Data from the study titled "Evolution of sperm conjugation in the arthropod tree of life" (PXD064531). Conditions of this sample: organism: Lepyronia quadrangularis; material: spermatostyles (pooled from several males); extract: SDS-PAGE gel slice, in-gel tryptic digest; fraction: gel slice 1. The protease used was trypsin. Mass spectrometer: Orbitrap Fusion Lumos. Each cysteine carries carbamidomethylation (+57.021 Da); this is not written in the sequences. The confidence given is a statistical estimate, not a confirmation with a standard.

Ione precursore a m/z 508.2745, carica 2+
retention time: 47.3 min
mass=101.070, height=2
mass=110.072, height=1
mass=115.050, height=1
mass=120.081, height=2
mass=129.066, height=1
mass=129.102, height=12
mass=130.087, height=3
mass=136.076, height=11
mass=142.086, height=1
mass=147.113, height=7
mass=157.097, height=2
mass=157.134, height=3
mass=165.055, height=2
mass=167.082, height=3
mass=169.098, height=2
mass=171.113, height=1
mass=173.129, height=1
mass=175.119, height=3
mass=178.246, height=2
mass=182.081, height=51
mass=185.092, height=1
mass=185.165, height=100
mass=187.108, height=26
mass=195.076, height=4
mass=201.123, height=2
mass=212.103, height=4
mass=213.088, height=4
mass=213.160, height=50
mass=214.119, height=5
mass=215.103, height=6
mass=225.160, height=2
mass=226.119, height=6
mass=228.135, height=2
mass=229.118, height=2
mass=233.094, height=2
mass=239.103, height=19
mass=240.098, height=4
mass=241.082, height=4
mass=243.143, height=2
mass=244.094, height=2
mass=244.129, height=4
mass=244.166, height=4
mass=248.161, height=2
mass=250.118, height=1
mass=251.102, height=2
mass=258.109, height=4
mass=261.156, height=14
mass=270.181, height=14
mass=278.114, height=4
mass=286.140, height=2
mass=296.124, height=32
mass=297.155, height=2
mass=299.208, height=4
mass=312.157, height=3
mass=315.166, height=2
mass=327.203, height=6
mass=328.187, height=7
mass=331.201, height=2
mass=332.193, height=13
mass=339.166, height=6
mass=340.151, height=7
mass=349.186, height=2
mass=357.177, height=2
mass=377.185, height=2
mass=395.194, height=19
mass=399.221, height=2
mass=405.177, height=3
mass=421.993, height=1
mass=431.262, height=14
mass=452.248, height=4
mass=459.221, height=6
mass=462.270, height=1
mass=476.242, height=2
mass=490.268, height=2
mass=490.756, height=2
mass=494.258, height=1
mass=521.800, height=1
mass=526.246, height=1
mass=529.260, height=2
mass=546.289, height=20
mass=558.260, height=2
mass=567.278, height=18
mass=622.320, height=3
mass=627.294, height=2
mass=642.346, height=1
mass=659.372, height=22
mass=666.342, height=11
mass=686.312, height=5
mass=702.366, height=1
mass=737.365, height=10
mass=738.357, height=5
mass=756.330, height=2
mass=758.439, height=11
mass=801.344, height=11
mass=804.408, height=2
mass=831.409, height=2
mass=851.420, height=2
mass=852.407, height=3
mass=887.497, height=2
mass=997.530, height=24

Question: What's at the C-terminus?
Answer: The residue is lysine (K).

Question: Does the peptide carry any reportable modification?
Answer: No.

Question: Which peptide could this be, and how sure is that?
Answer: QEVLDVANK
Assignment confidence: 0.99
Could also be: n/a

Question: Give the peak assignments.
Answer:
a1	101.070
y1-H2O	129.102
y1-NH3	130.087
y1	147.113
b2-H2O	240.098
b2-NH3	241.082
y2-H2O	243.143
y2-NH3	244.129
b2	258.109
y2	261.156
internal DVA	286.140
y3-NH3	315.166
internal VLD	328.187
y3	332.193
b3-H2O	339.166
b3-NH3	340.151
b3	357.177
internal LDVA	399.221
y4	431.262
b4-H2O	452.248
y5-NH3	529.260
y5	546.289
b5-H2O	567.278
y6-NH3	642.346
y6	659.372
b6-H2O	666.342
y7	758.439
b8-H2O	851.420
b8-NH3	852.407

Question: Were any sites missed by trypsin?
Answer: None present.

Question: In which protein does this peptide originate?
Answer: Uncharacterized protein (g.40565, A0A1B6EX97, Cuerna arida), residues 519 to 527.

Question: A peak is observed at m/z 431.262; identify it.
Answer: At m/z 431.262 the ion is y4, which denotes the last 4 residues (VANK), charge 1+.

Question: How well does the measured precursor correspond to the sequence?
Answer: Compared with the calculated m/z (508.2746), the error amounts to -0.1 ppm.